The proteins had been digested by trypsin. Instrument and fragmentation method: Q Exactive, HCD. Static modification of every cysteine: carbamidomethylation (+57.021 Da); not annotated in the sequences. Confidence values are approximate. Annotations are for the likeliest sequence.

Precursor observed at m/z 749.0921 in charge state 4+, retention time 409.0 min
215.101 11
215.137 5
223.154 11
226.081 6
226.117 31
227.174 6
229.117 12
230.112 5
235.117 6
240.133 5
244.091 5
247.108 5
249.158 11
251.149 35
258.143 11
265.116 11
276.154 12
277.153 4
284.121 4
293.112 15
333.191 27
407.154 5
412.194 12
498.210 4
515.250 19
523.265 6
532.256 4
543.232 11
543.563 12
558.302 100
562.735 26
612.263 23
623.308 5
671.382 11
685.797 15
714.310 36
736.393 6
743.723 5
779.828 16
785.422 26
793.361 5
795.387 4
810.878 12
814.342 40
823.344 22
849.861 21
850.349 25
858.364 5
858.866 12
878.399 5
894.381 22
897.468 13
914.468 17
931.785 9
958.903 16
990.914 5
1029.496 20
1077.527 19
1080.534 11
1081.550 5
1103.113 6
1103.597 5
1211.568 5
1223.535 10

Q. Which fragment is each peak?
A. 333.19: y2 +WK, 558.30: y4 +PQ, 671.38: y5 +L, 785.42: y6 +N, 914.47: y7 +E, 1077.53: y8 +Y, 251.15: b2 +HL, 858.36: b7, 498.21: b8^2+ +H, 562.74: b9^2+ +E, 1223.54: b10 +V, 612.26: b10^2+, 685.80: b11^2+ +F, 714.31: b12^2+ +G, 779.83: b13^2+ +M, 823.34: b14^2+ +S, 858.87: b15^2+ +A, 894.38: b16^2+ +A, 958.90: b17^2+ +E, 814.34: b14-H2O^2+, 849.86: b15-H2O^2+, 223.15: a2, 226.08: int(EN-H2O), 226.12: int(PQ), 229.12: int(EV), 230.11: int(SAA), 244.09: int(EN), 265.12: int(EY-CO), 293.11: int(EY), 407.15: int(YEN), 412.19: int(PQW)

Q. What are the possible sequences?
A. HLSDEEFHEVFGMSAAEYENLPQWK (confidence 0.99)

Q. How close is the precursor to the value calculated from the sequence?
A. Compared with the calculated m/z (749.0907), the error amounts to +1.8 ppm.

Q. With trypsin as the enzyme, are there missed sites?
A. Count: 0.

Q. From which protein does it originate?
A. HP domain-containing protein (TRIADDRAFT_54421, B3RRZ6, Trichoplax adhaerens), residues 799 to 823.

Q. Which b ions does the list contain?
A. b2, b7, b8, b9, b10, b11, b12, b13, b14, b15, b16 and b17.